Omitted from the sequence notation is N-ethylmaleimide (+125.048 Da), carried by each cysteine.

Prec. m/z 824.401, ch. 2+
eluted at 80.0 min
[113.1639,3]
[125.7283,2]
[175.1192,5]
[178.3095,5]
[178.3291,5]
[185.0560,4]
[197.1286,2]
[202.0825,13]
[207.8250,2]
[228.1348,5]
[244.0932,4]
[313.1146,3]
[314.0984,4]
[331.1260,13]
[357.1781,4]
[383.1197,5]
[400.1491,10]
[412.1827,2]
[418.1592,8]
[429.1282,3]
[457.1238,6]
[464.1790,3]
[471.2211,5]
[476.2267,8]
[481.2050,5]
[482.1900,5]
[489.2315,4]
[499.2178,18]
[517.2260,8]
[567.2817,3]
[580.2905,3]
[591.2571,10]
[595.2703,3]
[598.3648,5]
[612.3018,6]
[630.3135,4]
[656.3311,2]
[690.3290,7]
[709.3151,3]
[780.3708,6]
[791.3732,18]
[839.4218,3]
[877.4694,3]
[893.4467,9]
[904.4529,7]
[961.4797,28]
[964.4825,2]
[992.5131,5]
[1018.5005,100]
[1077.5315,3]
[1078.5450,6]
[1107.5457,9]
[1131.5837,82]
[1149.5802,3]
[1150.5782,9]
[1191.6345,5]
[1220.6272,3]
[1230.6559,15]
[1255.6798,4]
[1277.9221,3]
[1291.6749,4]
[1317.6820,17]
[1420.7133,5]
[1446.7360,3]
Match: SNESVLGGLTVDFGD(-18.01)R 85%
Mods: dehydration on D15
Molecular formula: C70H110N20O26
Monoisotopic mass: 1646.7900 Da
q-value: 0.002
Measured neutral mass: 1646.787 Da
Order not shown by the fragments: S1-N2, F13-D15
Ions assigned:
y1 175.1192
y4 476.2267
y5 591.2571
y6 690.3290
y7 791.3732
y8 904.4529
y9 961.4797
y10 1018.5005
y11 1131.5837
y12 1230.6559
y13 1317.6820
y14 1446.7360
b2 202.0825
b3 331.1260
b4 418.1592
b5 517.2260
b6 630.3135
b2-NH3 185.0560
b3-H2O 313.1146
b3-NH3 314.0984
b4-H2O 400.1491
b5-H2O 499.2178
b6-H2O 612.3018
b9-H2O 839.4218
a5 489.2315
internal LGG 228.1348
internal NE 244.0932

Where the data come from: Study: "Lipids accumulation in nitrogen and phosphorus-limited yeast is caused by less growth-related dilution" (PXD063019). The study covers Yarrowia lipolytica and Rhodotorula toruloides. Experimental condition: strain: IFO0880; material: cells; method: label-free data-dependent acquisition, Orbitrap Fusion Lumos. Protease used: trypsin. Fragmentation: HCD.